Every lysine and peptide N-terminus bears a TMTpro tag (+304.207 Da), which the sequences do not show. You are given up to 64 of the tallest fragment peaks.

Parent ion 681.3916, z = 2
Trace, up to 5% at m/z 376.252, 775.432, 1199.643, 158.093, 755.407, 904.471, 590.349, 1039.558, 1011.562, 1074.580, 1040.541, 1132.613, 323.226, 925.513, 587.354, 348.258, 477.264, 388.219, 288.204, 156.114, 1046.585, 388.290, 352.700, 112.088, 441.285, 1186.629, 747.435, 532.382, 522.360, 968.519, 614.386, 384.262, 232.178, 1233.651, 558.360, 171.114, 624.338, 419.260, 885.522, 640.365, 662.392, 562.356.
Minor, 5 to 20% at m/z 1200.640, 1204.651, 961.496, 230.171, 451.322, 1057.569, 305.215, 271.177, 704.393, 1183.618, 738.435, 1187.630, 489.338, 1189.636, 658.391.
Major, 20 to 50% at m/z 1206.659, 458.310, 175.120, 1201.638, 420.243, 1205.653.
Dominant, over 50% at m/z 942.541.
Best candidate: DGLNAEGLLR (prob. 0.99)
Modifications: only the fixed ones | Elemental formula: C52[13C]7H101N15[15N]2O19 | Monoisotopic mass: 1360.7635 Da | Explained intensity: 55% | Cleavages seen: 9 of 9 | Order not fixed by the main ion series: none
Matched peaks: 175.120 y1; 288.204 y2; 458.310 y4; 587.354 y5; 658.391 y6; 885.522 y8; 942.541 y9; 420.243 b1; 477.264 b2; 590.349 b3; 704.393 b4; 775.432 b5; 904.471 b6; 961.496 b7; 1074.580 b8; 158.093 y1-NH3; 271.177 y2-NH3; 384.262 y3-NH3; 441.285 y4-NH3; 755.407 y7-NH3; 925.513 y9-NH3; 562.356 a3; 747.435 a5; 1046.585 a8; 171.114 internal GL; 112.088 immonium R-NH3; 305.215 whole tag

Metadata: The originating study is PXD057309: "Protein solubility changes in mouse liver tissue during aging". The specimen is from Mus musculus. Experimental condition: run type: fraction series; material: liver; fraction: 31. Protein cleavage by trypsin. For these measurements the instrument was Orbitrap Exploris 480 and fragmentation was done by HCD.